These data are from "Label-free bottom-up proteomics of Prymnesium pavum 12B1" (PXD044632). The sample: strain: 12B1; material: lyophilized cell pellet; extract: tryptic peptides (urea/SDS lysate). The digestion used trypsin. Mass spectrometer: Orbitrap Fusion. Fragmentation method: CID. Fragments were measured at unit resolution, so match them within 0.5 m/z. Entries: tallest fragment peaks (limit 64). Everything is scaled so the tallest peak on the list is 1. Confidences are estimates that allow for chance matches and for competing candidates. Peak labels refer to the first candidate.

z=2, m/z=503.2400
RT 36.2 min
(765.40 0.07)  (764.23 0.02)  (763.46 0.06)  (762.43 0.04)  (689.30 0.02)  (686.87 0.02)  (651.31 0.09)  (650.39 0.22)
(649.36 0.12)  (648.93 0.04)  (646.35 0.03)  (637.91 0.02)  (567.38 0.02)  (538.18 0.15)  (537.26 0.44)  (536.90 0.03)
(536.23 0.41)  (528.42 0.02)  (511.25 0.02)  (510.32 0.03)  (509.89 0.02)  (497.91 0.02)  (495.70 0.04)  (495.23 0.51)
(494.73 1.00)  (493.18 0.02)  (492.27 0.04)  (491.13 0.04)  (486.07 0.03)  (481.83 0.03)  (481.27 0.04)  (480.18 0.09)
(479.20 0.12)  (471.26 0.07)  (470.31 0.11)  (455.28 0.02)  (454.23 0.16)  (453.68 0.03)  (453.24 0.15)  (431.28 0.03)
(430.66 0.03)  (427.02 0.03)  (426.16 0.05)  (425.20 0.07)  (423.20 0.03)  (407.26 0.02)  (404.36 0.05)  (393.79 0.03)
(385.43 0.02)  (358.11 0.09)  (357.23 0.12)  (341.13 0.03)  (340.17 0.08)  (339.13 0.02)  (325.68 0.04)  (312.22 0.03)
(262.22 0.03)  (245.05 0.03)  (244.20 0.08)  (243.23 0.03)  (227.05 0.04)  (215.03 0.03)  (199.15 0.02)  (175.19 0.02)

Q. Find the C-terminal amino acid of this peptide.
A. Arginine, symbol R.

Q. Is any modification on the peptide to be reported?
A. Yes, record carbamidomethylation on C7.

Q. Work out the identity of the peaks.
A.
175.19  y1 +R
262.22  y2 +S
479.20  y4 +GC(cam)
536.23  y5 +G
649.36  y6 +L
762.43  y7 +I
357.23  b3 +QDI
470.31  b4 +L
227.05  b2-NH3
339.13  b3-H2O
340.17  b3-NH3
453.24  b4-NH3
510.32  b5-NH3
567.38  b6-NH3
244.20  b2 or y2-H2O
494.73  parent-H2O^2
495.23  parent-NH3^2

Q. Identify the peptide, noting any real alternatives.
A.
- QDILGGC(cam)SR 0.99

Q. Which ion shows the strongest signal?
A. The ion observed at m/z 494.73 is parent-H2O^2. It represents the whole peptide after loss of water.

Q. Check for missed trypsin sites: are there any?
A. Count: 0.